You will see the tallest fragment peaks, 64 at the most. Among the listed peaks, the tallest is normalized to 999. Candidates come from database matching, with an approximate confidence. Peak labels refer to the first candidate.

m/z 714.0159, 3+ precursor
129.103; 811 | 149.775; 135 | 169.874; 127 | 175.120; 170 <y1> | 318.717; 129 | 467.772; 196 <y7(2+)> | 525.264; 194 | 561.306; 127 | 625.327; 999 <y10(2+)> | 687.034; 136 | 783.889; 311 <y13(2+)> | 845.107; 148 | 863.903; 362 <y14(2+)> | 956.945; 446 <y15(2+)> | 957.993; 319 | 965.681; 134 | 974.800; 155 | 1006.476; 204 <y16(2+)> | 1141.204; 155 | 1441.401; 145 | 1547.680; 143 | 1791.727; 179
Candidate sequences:
1. KVWC[Carbamidomethyl]TTN[Deamidated]EGEPMRIVYR - 90%
PTMs: carbamidomethylation on C4 and deamidation on N7
Theoretical neutral mass: 2139.0241 Da
Mass error: +0.8 ppm
Share of listed intensity explained: 47%
Backbone bonds with an ion: 7 of 16
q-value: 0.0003

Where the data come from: Cleavage enzyme: trypsin. Spectra were recorded on Orbitrap Exploris 480 using HCD fragmentation.